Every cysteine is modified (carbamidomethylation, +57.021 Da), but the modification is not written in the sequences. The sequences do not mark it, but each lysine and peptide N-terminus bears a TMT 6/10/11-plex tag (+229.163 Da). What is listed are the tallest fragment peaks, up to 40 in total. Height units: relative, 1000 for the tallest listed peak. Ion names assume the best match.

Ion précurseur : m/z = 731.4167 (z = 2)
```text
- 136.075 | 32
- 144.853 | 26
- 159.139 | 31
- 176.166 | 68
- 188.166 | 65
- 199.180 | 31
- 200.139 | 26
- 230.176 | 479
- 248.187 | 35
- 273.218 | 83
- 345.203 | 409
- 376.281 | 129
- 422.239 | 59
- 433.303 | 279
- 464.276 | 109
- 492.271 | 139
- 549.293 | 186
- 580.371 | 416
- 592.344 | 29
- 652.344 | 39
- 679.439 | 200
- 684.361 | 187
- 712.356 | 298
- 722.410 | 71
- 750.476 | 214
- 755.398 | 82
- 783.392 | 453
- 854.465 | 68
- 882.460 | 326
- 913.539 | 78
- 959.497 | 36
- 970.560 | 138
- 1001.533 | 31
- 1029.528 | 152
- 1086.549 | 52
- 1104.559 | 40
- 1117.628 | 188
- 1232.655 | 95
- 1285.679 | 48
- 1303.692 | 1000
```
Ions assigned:
- 376.28: y(1)+ +K
- 433.30: y(2)+ +G
- 580.37: y(3)+ +F
- 679.44: y(4)+ +V
- 750.48: y(5)+ +A
- 913.54: y(6)+ +Y
- 970.56: y(7)+ +G
- 1117.63: y(8)+ +F
- 345.20: b(1)+ +D
- 492.27: b(2)+ +F
- 549.29: b(3)+ +G
- 712.36: b(4)+ +Y
- 783.39: b(5)+ +A
- 882.46: b(6)+ +V
- 1029.53: b(7)+ +F
- 1086.55: b(8)+ +G
- 464.28: a(2)+
- 684.36: a(4)+
- 755.40: a(5)+
- 854.47: a(6)+
- 1001.53: a(7)+
- 722.41: parent-H2O++
- 136.08: immonium Y
Best candidate: DFGYAVFGK (confidence 0.99)
Mods: only the fixed ones
Chemical formula: C65[13C]8H106N12[15N]2O17
Precursor mass error: +8.1 ppm
Share of listed intensity explained: 66%
Bonds covered: 8 of 8
Source protein: Peptidyl-prolyl cis-trans isomerase A (ppiA, P0AFL5)
Taxon: Escherichia coli
Observed mass: 1460.819 Da
Order not fixed by the main ion series: none

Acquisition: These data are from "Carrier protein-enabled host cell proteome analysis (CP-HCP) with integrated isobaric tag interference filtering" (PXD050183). This one is from Escherichia coli. Sample conditions: strain: DH5-alpha; material: cell lysate digest; medium: LB broth. The digestion used trypsin. The mass spectrometer used was Orbitrap Fusion, with HCD as the fragmentation method.